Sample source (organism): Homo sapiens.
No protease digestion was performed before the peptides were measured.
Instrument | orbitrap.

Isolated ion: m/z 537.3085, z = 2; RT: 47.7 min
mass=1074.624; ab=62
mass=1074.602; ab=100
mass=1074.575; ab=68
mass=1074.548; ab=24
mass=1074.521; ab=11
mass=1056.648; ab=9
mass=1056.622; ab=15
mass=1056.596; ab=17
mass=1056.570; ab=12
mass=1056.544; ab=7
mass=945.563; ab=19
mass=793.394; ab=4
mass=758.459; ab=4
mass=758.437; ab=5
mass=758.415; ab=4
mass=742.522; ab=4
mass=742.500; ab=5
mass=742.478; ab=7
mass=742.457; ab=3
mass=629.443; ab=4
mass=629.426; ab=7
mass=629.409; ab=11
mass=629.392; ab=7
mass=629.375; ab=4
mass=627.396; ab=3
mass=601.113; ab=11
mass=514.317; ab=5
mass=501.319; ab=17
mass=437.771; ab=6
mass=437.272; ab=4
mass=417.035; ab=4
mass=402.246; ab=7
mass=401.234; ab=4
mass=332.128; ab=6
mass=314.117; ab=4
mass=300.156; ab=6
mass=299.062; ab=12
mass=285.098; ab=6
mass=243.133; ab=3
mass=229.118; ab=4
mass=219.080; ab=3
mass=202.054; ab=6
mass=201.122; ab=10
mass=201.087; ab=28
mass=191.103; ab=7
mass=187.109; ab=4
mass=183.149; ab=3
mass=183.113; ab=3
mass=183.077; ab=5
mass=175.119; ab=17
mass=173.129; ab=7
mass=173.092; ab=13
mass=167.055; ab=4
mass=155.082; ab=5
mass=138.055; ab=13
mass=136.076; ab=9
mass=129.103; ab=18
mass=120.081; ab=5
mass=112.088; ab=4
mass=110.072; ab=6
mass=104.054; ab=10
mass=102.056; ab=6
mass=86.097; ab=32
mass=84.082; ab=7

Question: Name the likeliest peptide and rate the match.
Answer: EAMLKVINR, near certain

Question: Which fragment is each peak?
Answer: 84.082 immonium K-NH3; 86.097 immonium L/I; 102.056 a1+; 104.054 immonium M; 112.088 immonium R-NH3; 173.092 a2+; 175.119 y1+; 183.077 b2-H2O+; 201.087 b2+; 314.117 b3-H2O+; 332.128 b3+; 402.246 y3+; 437.272 y7++; 501.319 y4+; 629.409 y5+; 742.500 y6+

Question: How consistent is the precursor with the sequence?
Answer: m/z (calc) = 537.3104; error = -3.6 ppm.

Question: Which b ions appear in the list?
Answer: b2 and b3.

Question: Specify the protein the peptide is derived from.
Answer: Melanoma-associated antigen B17 (MAGEB17, A8MXT2), residues 133 to 141.